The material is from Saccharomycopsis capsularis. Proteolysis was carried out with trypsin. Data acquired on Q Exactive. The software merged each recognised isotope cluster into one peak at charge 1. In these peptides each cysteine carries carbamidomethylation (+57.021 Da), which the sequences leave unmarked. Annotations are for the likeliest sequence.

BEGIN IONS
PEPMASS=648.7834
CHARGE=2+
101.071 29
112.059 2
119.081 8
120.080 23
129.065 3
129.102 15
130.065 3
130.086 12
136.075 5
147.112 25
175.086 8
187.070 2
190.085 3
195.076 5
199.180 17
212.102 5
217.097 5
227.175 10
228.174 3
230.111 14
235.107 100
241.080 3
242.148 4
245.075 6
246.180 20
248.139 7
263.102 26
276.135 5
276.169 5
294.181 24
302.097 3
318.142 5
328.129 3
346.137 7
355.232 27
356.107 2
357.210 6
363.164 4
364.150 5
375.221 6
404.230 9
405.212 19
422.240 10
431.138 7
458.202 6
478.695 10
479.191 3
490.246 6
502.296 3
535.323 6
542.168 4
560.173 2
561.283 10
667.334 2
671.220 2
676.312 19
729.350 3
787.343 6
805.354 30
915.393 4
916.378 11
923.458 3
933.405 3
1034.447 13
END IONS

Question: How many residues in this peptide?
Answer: It has 11 residues.

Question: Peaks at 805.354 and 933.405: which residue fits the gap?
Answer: The separation is 128.051, consistent with glutamine (Q) at residue mass 128.059.

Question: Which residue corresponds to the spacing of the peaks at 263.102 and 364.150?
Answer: Gap: 101.048 | Match: threonine (T) | Residue mass: 101.048

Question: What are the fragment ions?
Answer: 147.112 (y_1); 246.180 (y_2); 375.221 (y_3); 490.246 (y_4); 561.283 (y_5); 676.312 (y_6); 805.354 (y_7); 933.405 (y_8); 1034.447 (y_9); 263.102 (b_2); 364.150 (b_3); 129.102 (y_1-H2O); 130.086 (y_1-NH3); 357.210 (y_3-H2O); 787.343 (y_7-H2O); 915.393 (y_8-H2O); 916.378 (y_8-NH3); 458.202 (y_8-H2O++); 346.137 (b_3-H2O); 235.107 (a_2); 187.070 (DA internal); 212.102 (TQ-H2O internal); 230.111 (TQ internal); 245.075 (ED internal); 302.097 (DAD internal); 431.138 (EDAD internal); 101.071 (imm Q); 120.080 (imm F)

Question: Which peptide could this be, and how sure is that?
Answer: DFTQEDADEVK [99%]

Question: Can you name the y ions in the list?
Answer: y1, y2, y3, y4, y5, y6, y7, y8 and y9.

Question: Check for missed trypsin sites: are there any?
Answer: No missed sites.

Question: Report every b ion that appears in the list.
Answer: b2 and b3.